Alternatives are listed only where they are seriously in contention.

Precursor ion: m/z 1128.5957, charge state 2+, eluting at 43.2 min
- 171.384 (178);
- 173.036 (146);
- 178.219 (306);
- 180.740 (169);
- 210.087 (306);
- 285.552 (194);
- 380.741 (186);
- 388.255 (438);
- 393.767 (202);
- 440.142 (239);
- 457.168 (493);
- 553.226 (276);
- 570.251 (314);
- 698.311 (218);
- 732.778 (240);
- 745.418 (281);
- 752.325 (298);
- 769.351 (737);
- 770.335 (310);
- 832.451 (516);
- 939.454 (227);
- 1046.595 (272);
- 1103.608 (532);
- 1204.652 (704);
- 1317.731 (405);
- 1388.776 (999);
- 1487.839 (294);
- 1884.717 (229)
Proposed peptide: (ac)-ANNDIQAVALTGTLSGSNVGALK
P(correct): 0.40
Precursor neutral mass: 2255.177 Da
Annotated peaks:
210.087: b2-H2O
388.255: y4
440.142: b4-NH3
457.168: b4
553.226: b5-NH3
570.251: b5
698.311: b6
745.418: y8
752.325: b7-NH3
769.351: b7
832.451: y9
939.454: b9
1046.595: y11
1103.608: y12
1204.652: y13
1317.731: y14
1388.776: y15
1487.839: y16

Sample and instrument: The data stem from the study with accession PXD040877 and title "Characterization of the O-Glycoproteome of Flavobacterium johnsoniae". The sample is from Flavobacterium johnsoniae UW101. Sample details: strain: UW101; extract: SDS-PAGE gel bands, trypsin digest. Proteins were proteolysed with trypsin. Source instrument: Orbitrap Fusion Lumos.